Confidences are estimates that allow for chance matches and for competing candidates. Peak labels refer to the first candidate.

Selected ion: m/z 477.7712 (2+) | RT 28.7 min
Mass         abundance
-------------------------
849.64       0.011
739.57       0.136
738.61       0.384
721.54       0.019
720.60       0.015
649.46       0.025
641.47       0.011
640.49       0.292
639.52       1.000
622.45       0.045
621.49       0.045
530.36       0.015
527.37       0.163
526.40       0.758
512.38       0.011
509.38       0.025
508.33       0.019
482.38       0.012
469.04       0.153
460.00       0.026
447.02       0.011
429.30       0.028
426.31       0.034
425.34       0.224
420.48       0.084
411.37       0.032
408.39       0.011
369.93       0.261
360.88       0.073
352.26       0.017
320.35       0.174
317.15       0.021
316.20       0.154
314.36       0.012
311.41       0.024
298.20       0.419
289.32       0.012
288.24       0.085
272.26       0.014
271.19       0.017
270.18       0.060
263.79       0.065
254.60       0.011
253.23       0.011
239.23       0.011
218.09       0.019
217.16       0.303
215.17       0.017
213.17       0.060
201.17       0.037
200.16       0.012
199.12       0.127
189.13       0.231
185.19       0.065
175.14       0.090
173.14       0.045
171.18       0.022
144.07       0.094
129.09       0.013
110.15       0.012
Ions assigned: nothing assigned
Best match: DTVLTHLR
Est. probability: 0.60
Lower-ranked matches: none of these - 0.40
Neutral mass: 953.528 Da

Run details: Sample details: run type: standard. The peptide ions were fragmented by HCD. Material: synthetic peptides.